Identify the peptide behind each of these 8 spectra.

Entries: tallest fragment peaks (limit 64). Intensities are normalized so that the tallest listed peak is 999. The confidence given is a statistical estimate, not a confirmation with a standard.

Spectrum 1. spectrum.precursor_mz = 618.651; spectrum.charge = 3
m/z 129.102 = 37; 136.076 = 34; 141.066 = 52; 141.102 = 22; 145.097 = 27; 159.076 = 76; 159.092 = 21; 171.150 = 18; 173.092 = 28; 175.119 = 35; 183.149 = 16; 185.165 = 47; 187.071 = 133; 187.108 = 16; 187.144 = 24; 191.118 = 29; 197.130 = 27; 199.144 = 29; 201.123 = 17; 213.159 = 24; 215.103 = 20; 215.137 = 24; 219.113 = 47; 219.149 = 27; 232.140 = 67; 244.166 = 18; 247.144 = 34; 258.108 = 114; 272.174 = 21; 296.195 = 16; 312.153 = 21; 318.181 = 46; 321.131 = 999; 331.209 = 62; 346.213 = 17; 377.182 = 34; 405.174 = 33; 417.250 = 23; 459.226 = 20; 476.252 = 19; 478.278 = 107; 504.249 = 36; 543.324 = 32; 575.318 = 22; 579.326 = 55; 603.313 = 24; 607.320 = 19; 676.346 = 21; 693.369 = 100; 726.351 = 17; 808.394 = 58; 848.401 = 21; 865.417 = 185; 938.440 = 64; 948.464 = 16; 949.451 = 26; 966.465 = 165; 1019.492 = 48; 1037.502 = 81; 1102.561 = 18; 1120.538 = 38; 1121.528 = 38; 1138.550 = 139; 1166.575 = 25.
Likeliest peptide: GEAFVVITATGDNTFVGR [99%]
Peak labels: 145.097: internal TA-CO; 159.076: a2; 171.150: internal VV-CO; 173.092: internal TA; 175.119: y1; 185.165: internal VI-CO; 187.071: b2; 187.144: internal IT-CO; 191.118: internal AF-CO; 197.130: internal IT-H2O; 199.144: internal VV; 213.159: internal VI; 215.137: internal IT; 219.113: internal AF; 219.149: internal FV-CO; 232.140: y2; 247.144: internal FV; 258.108: b3; 318.181: internal AFV; 331.209: y3; 346.213: internal FVV; 377.182: a4; 405.174: b4; 417.250: internal AFVV; 476.252: a5; 478.278: y4; 504.249: b5; 575.318: a6; 579.326: y5; 603.313: b6; 676.346: y6-NH3; 693.369: y6; 808.394: y7; 865.417: y8; 966.465: y9; 1019.492: y10-H2O; 1037.502: y10; 1120.538: y11-H2O; 1121.528: y11-NH3; 1138.550: y11

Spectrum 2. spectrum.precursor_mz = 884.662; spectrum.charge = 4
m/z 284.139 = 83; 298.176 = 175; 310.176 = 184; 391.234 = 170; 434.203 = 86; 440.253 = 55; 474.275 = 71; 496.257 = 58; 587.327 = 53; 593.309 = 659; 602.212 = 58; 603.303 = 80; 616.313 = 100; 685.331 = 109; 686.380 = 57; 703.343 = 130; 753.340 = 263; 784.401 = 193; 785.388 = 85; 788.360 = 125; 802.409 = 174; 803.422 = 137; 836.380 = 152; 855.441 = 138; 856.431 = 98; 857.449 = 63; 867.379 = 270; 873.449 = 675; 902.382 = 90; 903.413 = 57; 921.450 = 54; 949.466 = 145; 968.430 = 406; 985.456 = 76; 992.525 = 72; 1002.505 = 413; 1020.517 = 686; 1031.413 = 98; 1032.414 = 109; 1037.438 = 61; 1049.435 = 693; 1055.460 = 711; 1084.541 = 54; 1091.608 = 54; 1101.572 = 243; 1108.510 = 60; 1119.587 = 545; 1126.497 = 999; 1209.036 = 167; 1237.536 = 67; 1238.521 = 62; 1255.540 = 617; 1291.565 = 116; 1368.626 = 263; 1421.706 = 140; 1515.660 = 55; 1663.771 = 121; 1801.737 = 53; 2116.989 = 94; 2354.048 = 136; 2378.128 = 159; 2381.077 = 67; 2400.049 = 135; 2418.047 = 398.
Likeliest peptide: VGYNPATVAFVPISGFNGDNM[Oxidation]LEASTNC[Carbamidomethyl]PWYK [99%]
Peak labels: 284.139: internal PW; 298.176: internal PIS; 310.176: y2; 434.203: b4; 440.253: internal PATVA; 496.257: y3; 593.309: y4; 616.313: internal PISGFN; 685.331: b7-H2O; 703.343: b7; 753.340: y5; 784.401: b8-H2O; 785.388: b8-NH3; 802.409: b8; 855.441: b9-H2O; 867.379: y6; 873.449: b9; 968.430: y7; 992.525: a10; 1002.505: b10-H2O; 1020.517: b10; 1055.460: y8; 1101.572: b11-H2O; 1119.587: b11; 1126.497: y9; 1209.036: y21++; 1237.536: y10-H2O; 1238.521: y10-NH3; 1255.540: y10; 1368.626: y11; 1515.660: y12; 1801.737: y15; 2400.049: y21-NH3

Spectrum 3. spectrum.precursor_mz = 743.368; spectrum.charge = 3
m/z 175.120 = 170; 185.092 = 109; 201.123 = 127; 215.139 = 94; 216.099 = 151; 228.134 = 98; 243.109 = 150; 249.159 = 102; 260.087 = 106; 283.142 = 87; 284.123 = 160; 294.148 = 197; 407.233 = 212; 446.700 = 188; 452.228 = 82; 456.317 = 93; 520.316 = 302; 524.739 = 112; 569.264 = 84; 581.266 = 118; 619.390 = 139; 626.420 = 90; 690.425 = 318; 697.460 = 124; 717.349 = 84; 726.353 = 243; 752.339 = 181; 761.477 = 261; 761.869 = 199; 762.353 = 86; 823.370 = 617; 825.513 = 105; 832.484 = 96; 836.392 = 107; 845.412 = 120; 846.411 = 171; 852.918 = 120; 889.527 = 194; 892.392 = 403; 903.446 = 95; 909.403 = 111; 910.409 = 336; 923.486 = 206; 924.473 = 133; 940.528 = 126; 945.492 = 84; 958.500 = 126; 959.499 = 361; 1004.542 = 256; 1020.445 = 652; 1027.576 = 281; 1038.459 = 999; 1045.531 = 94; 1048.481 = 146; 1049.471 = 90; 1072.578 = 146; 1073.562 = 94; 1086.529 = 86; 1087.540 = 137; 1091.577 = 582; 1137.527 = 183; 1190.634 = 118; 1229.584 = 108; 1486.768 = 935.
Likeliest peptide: DGSIHAGNASQVSDGAAAVLLM[Oxidation]K [99%]
Peak labels: 201.123: internal SI; 216.099: internal SQ; 228.134: internal QV; 243.109: internal AGN; 260.087: b3; 294.148: y2; 407.233: y3; 446.700: b10-H2O++; 456.317: y4-CH4SO; 520.316: y4; 569.264: b12++; 581.266: b6; 619.390: y5; 626.420: y6-CH4SO; 690.425: y6; 697.460: y7-CH4SO; 752.339: b8; 823.370: b9; 832.484: y8; 889.527: y9; 892.392: b10-H2O; 910.409: b10; 1004.542: y10; 1020.445: b11-H2O; 1027.576: y11-CH4SO; 1038.459: b11; 1073.562: y11-H2O; 1091.577: y11; 1137.527: b12; 1190.634: y12

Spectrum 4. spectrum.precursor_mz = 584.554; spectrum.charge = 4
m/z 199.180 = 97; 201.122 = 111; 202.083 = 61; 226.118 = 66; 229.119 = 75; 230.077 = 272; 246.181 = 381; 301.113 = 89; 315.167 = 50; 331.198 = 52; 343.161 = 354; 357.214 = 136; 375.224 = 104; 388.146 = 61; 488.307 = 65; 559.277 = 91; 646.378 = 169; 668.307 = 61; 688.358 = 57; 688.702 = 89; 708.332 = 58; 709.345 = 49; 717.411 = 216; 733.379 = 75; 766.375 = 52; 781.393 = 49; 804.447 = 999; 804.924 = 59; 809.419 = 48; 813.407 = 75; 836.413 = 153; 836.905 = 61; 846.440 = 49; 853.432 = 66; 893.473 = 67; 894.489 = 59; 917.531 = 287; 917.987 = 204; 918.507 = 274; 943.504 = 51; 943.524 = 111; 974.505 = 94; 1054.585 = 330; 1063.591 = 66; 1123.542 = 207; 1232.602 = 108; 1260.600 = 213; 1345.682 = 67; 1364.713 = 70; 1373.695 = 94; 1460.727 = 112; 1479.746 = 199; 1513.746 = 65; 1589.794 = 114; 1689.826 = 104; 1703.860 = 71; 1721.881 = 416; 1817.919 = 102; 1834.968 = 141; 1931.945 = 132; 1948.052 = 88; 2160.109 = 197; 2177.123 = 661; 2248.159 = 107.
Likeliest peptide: SANDLLNKDFYHLSAGTIEVK [99%]
Peak labels: 201.122: internal LS; 202.083: internal ND-CO; 229.119: internal DL; 230.077: internal ND; 246.181: y2; 301.113: internal AND; 343.161: internal NDL; 357.214: y3-H2O; 375.224: y3; 388.146: b4; 488.307: y4; 646.378: y6; 688.358: y18+++; 717.411: y7; 766.375: b13++; 804.447: y8; 836.413: b15-H2O++; 836.905: b15-NH3++; 917.531: y9; 917.987: y16++; 1054.585: y10; 1364.713: y12; 1479.746: y13; 1513.746: b13-H2O; 1689.826: b15; 1703.860: y15-H2O; 1721.881: y15; 1834.968: y16; 1948.052: y17; 2160.109: y19-NH3; 2177.123: y19; 2248.159: y20

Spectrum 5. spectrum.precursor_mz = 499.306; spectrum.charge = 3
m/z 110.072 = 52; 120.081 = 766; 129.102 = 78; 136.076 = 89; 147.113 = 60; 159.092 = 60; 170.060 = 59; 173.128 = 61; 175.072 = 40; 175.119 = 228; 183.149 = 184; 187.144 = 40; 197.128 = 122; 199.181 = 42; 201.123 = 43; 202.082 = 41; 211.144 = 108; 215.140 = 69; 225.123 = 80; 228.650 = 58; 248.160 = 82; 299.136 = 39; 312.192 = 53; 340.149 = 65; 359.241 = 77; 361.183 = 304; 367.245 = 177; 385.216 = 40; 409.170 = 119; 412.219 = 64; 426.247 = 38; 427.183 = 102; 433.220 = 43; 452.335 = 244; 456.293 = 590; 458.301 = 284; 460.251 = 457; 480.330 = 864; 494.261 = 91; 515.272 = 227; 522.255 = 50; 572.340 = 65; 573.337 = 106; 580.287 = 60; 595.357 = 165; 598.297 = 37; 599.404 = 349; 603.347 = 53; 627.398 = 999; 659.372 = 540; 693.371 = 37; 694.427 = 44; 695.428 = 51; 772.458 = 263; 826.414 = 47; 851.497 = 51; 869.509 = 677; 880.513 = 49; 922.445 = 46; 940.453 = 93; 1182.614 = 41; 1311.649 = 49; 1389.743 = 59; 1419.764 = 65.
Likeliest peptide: RPILFPLSNPLTK [99%]
Peak labels: 120.081: immonium F; 129.102: y1-H2O; 147.113: y1; 173.128: internal LS-CO; 175.119: b3-H2O++; 183.149: internal PI-CO; 187.144: internal LT-CO; 197.128: internal LT-H2O; 201.123: internal LS; 202.082: internal SN; 211.144: internal PI; 215.140: internal LT; 248.160: y2; 299.136: internal SNP; 312.192: internal PLT; 367.245: b3; 412.219: internal PLSN; 452.335: a4; 458.301: y4; 480.330: b4; 572.340: y5; 599.404: a5; 627.398: b5; 659.372: y6; 772.458: y7; 851.497: y8-H2O; 869.509: y8

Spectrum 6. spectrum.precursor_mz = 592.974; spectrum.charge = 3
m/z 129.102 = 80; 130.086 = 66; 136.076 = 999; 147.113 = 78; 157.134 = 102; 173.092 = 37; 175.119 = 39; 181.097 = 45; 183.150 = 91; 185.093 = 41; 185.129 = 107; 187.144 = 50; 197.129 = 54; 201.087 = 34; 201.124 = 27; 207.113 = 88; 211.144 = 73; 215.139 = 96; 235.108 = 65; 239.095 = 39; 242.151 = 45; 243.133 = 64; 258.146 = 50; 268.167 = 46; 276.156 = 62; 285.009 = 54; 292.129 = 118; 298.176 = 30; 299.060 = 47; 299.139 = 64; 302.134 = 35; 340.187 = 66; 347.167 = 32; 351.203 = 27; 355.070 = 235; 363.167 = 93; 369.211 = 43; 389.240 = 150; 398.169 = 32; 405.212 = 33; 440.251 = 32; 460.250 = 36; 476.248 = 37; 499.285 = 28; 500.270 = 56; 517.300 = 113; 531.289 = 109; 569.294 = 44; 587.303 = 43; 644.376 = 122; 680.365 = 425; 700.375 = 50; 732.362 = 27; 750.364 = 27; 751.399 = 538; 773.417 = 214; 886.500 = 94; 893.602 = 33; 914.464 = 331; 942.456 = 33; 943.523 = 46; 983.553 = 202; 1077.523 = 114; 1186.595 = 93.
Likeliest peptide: LALTTAEYYAYQLEK [99%]
Peak labels: 129.102: y1-H2O; 130.086: y1-NH3; 136.076: immonium Y; 147.113: y1; 157.134: a2; 173.092: internal TA; 185.129: b2; 187.144: internal LT-CO; 197.129: internal LT-H2O; 201.087: internal AE; 207.113: internal YA-CO; 215.139: internal LT; 235.108: internal YA; 242.151: internal QL; 243.133: internal LE; 258.146: y2-H2O; 276.156: y2; 292.129: internal YQ; 302.134: internal TAE; 363.167: internal AYQ; 389.240: y3; 398.169: internal YYA; 405.212: internal YQL; 476.248: internal AYQL; 499.285: y4-H2O; 500.270: y4-NH3; 517.300: y4; 587.303: parent-NH3+++; 680.365: y5; 751.399: y6; 914.464: y7; 1077.523: y8

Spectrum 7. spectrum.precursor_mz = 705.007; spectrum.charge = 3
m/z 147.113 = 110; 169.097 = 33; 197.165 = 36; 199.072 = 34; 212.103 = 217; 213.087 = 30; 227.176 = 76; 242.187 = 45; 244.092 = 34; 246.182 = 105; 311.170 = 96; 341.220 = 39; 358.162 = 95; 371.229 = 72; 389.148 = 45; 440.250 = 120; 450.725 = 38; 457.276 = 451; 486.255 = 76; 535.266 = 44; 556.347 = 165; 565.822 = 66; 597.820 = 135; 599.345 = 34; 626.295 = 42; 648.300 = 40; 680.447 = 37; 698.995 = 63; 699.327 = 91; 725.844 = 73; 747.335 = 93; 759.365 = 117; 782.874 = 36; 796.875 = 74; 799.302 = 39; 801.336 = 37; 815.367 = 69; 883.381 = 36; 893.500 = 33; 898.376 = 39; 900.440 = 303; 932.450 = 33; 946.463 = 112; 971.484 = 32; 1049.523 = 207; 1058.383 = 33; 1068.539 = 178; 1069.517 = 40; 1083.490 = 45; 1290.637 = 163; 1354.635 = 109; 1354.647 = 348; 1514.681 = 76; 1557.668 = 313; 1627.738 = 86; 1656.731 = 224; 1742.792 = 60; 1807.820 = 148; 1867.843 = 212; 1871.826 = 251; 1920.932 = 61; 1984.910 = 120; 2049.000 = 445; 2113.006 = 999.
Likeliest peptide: KLEDLC[Carbamidomethyl]PSTHNM[Oxidation]DVPNVK [99%]
Peak labels: 147.113: y1; 212.103: internal PN; 242.187: b2; 246.182: y2; 311.170: internal VPN; 358.162: internal LED; 371.229: b3; 389.148: internal DLC[Carbamidomethyl]; 440.250: y4-NH3; 457.276: y4; 486.255: b4; 535.266: y9++; 556.347: y5; 599.345: b5; 648.300: b11++; 698.995: parent-H2O+++; 699.327: parent-NH3+++; 759.365: b6; 932.450: y8; 1069.517: y9; 1290.637: y12-CH4SO; 1354.647: y12; 1514.681: y13; 1557.668: b13; 1627.738: y14; 1656.731: b14; 1742.792: y15; 1807.820: y16-CH4SO; 1867.843: b16; 1871.826: y16; 1984.910: y17; 2113.006: parent

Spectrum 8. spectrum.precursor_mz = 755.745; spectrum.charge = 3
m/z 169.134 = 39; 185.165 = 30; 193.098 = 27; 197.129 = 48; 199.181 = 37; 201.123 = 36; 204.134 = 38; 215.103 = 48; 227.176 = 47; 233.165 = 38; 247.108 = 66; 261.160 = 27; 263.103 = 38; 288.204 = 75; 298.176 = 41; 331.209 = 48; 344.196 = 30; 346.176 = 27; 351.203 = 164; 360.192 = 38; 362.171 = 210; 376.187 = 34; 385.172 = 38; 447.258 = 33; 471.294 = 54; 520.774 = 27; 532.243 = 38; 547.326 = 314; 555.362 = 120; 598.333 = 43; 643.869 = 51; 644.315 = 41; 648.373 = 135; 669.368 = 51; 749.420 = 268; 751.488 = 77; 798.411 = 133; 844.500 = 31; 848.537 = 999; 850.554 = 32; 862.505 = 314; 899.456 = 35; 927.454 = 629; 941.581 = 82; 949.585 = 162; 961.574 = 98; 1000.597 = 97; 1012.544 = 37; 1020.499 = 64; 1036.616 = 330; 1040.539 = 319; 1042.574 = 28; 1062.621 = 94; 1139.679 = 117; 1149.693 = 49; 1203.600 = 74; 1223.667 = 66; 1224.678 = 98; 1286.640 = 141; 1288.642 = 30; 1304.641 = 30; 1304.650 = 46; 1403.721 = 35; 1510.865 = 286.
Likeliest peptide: IRDVNAEEIYTVLTTPVFGK [99%]
Peak labels: 169.134: internal PV-CO; 197.129: internal PV; 201.123: internal TV; 204.134: y2; 215.103: internal DV; 298.176: internal TPV; 344.196: internal PVF; 351.203: y3; 520.774: b9++; 547.326: y5; 598.333: b5; 644.315: b11-NH3++; 648.373: y6; 669.368: b6; 749.420: y7; 798.411: b7; 844.500: y8-H2O; 862.505: y8; 899.456: a8; 927.454: b8; 961.574: y9; 1012.544: a9; 1040.539: b9; 1062.621: y10; 1203.600: b10; 1286.640: b11-H2O; 1304.650: b11; 1403.721: b12

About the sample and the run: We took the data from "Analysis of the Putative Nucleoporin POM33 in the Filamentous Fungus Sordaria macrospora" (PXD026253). The sample comes from Sordaria macrospora. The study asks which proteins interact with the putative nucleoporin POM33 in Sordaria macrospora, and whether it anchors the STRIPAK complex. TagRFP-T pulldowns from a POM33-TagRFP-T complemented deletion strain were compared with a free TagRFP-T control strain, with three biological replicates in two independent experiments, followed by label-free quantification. Mycelium grown 3 d in liquid BMM; anti-TagRFP-T immunoprecipitation on Protein G Dynabeads; SDS-PAGE, lanes cut into 4 pieces, tryptic in-gel digestion, C18 StageTips; nanoLC C18 94 min gradient, Q Exactive HF, top10 HCD DDA; MaxQuant LFQ. Enzyme: trypsin. MS used: Q Exactive HF. These are deconvoluted peaks, so an ion of higher charge, the precursor included, can appear at its 1+ m/z.